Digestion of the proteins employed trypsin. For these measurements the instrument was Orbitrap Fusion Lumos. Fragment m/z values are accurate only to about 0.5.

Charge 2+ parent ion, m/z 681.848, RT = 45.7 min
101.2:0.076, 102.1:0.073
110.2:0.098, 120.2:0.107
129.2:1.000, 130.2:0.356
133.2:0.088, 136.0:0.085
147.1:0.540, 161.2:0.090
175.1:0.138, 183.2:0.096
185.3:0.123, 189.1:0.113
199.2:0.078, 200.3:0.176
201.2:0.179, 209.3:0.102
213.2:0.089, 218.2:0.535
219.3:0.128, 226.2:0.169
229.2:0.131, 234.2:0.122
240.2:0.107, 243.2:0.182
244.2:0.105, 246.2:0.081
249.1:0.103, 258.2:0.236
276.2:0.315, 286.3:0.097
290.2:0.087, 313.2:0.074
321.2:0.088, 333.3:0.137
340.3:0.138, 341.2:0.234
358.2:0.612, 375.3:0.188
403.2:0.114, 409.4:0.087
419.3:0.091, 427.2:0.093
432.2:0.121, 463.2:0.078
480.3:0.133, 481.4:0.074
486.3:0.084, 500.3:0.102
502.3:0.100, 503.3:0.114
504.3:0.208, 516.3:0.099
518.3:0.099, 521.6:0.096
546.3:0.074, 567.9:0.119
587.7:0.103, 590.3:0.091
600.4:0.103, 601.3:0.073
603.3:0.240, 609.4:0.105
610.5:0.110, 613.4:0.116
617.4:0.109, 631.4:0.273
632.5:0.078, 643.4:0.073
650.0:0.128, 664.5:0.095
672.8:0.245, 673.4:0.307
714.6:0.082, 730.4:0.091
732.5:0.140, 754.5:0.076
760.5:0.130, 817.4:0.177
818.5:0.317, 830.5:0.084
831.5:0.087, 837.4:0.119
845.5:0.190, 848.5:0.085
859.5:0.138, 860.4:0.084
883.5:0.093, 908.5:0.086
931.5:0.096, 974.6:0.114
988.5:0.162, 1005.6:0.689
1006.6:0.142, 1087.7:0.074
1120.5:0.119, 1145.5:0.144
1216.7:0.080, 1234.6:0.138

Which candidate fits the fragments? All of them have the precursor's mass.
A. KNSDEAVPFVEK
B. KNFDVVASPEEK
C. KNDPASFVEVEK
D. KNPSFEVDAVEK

C, which is KNDPASFVEVEK.

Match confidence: 99%
Fragment annotation:
147.1	y1
276.2	y2
375.3	y3
504.3	y4
603.3	y5
837.4	y7
419.3	y7++
908.5	y8
1005.6	y9
503.3	y9++
1120.5	y10
1234.6	y11
243.2	b2
358.2	b3
613.4	b6
760.5	b7
859.5	b8
988.5	b9
1087.7	b10
1216.7	b11
129.2	y1-H2O
258.2	y2-H2O
486.3	y4-H2O
226.2	b2-NH3
341.2	b3-NH3
101.2	a1
427.2	a4
732.5	y6-H2O or a7
120.2	imm F
860.4	b8 13C
1006.6	y9 13C